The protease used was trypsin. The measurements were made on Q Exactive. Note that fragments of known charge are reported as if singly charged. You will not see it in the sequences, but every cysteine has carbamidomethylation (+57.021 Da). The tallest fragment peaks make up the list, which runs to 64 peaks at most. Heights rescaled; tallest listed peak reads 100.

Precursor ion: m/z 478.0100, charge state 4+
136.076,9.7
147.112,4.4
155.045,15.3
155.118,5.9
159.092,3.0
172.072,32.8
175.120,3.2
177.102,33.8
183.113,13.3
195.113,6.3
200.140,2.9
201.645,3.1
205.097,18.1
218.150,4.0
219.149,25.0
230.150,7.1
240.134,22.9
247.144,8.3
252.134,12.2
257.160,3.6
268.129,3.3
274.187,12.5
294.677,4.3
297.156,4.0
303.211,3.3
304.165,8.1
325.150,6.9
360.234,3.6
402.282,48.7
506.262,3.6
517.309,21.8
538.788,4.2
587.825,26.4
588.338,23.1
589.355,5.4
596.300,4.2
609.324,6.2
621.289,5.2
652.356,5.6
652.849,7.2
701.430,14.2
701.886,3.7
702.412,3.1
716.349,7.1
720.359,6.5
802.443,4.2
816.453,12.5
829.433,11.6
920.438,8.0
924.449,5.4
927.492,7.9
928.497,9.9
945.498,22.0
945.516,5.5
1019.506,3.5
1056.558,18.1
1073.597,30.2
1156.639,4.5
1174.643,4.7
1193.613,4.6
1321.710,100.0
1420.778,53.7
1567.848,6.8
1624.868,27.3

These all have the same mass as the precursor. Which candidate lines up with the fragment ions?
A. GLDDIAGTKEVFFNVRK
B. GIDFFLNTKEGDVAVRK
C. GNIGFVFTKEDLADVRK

The answer is GNIGFVFTKEDLADVRK, option C.

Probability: 99%
Peaks accounted for: 1321.710 = y11, 1420.778 = y12, 402.282 = y3, 177.102 = int(GF-CO), 172.072 = b2, 1073.597 = y9, 1624.868 = y14, 587.825 = y10++, 219.149 = int(FV-CO), 945.498 = y8, 517.309 = y4, 205.097 = int(GF), 1056.558 = y9-NH3, 155.045 = b2-NH3, 701.430 = y6, 816.453 = y7, 247.144 = int(FV), 304.165 = int(GFV), 927.492 = y8-H2O, 652.849 = y11-NH3++, 230.150 = int(TK), 325.150 = b4-NH3, 1567.848 = y13, 652.356 = y11-H2O++, 1174.643 = y10, 1156.639 = y10-H2O, 147.112 = y1, 294.677 = y5++, 701.886 = y12-H2O++, 257.160 = a3, 506.262 = int(FTKE), 268.129 = b3-NH3, 303.211 = y2, 201.645 = y3++